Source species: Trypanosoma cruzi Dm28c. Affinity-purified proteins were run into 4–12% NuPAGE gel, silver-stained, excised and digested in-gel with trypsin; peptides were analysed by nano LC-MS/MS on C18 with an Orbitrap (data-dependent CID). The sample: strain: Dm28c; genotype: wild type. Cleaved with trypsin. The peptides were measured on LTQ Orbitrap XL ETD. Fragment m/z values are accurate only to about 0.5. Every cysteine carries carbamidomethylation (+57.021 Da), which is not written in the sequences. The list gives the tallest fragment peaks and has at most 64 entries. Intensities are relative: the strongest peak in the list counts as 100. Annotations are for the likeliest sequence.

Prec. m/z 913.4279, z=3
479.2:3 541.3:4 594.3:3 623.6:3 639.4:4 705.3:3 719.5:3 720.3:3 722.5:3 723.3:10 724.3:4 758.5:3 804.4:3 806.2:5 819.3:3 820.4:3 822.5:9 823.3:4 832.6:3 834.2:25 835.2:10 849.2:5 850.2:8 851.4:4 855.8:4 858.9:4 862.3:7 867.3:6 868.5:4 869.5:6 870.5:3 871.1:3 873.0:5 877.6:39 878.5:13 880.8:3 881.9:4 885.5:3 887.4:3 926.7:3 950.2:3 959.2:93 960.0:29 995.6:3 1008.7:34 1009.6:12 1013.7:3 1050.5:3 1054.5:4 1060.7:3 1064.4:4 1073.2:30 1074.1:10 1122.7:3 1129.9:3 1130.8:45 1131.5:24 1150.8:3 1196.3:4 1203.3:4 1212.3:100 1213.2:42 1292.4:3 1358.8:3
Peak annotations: 639.4: y_5; 867.3: y_7; 995.6: y_8; 834.2: y_14^2; 877.6: y_15^2; 959.2: y_16^2; 1008.7: y_17^2; 1073.2: y_18^2; 1130.8: y_19^2; 1212.3: y_20^2; 479.2: b_3; 594.3: b_4; 723.3: b_5; 822.5: b_6; 1050.5: b_17^2; 705.3: b_5-18; 804.4: b_6-18; 1054.5: b_8-18; 724.3: b_5 isotope; 823.3: b_6 isotope
Rank 1: [+42.0106]-LCYDEVYSGCLEVLKLDEFTSR
Reliability: strong
Molecular formula: C120H184N28O41S2 | Theoretical neutral mass: 2737.2615 Da | Precursor mass error: +0.1 ppm | Intensity explained: 61% | Cleavages seen: 10 of 21 | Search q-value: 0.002 | Species: Trypanosoma cruzi | Measured neutral mass: 2737.262 Da